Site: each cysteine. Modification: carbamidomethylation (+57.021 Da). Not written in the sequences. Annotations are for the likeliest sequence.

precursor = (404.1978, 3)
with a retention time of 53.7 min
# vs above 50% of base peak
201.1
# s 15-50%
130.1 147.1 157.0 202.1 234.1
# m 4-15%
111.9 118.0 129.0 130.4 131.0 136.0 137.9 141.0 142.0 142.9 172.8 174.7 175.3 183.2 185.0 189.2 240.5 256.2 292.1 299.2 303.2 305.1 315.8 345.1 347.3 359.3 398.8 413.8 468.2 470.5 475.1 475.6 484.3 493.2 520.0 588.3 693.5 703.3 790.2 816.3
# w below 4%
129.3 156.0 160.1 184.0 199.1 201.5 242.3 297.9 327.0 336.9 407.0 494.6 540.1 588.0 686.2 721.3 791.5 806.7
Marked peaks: {"y1": 147.1, "y2": 234.1, "y3": 305.1, "y5": 493.2, "y7": 721.3, "y1-NH3": 130.1, "y7-H2O": 703.3, "a2": 201.1}
Suggested sequence: DLSSSDLSTASK
ID confidence: probable, 90%
Alternatives: none
Molecular formula: C48H83N13O23
Calculated monoisotopic mass: 1209.5725 Da
Mass error: -0.7 ppm
Cleavages seen: 5 of 11
Source protein: Pregnancy zone protein (Pzp, Q61838)
Protein's organism: Mus musculus

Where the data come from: The analysed material came from Mus musculus. The proteins had been digested by trypsin. Low-resolution MS/MS; allow 0.5 m/z on fragment masses.